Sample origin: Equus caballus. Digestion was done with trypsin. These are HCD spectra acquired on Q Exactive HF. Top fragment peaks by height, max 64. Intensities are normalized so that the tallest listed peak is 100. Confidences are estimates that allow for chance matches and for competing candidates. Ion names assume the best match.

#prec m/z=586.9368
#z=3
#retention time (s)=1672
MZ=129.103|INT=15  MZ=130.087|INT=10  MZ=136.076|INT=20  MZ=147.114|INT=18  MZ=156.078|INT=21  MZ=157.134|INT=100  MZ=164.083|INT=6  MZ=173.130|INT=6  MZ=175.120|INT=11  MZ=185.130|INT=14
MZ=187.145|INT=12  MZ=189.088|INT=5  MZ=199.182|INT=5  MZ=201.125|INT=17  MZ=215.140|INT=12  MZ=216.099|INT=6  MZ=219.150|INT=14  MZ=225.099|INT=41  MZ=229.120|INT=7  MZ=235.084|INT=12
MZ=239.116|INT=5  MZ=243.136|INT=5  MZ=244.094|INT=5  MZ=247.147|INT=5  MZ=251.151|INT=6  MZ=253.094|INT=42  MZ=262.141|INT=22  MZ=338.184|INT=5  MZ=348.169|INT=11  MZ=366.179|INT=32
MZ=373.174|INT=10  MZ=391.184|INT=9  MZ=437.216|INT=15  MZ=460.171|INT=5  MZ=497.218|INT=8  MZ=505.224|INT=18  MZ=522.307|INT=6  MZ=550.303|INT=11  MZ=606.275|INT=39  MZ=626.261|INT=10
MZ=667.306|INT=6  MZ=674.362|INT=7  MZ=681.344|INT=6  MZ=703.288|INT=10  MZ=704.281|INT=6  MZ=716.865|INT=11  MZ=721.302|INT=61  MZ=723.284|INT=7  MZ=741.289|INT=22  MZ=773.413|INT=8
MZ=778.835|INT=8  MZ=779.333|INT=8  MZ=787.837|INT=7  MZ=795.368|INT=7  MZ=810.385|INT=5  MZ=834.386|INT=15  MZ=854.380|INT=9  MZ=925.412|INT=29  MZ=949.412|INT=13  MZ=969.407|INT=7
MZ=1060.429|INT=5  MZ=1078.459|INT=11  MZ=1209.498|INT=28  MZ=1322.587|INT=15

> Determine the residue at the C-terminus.
Lysine, symbol K.

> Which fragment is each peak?
y1 +K 147.114
y2 +D 262.141
y3 +E 391.184
y4 +N 505.224
y5 +T 606.275
y6 +D 721.302
y7 +L 834.386
y8 +D 949.412
y9 +E 1078.459
y10 +M 1209.498
y11 +I 1322.587
y13^2 +N[Deamidated]H 787.837
b2 +AI 185.130
b4 +N[Deamidated]H 437.216
b5 +I 550.303
b6 +M 681.344
b7 +E 810.385
b8 +D 925.412
y1-18 129.103
y1-17 130.087
y3-18 373.174
y6-18 703.288
y6-17 704.281
y13-18^2 778.835
a2 157.134
a5 522.307
internal-IN[Deamidated]-28 201.125
internal-TN 216.099
internal-N[Deamidated]H-28 225.099
internal-IN[Deamidated] 229.120
internal-NE 244.094
internal-HI 251.151
internal-N[Deamidated]H 253.094
internal-IN[Deamidated]H 366.179
internal-DTNE 460.171
internal-N[Deamidated]HIM 497.218
y13-18^2 13C 779.333

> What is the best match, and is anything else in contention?
AIN[Deamidated]HIMEDLDTNEDK
Confidence: fairly high, 95%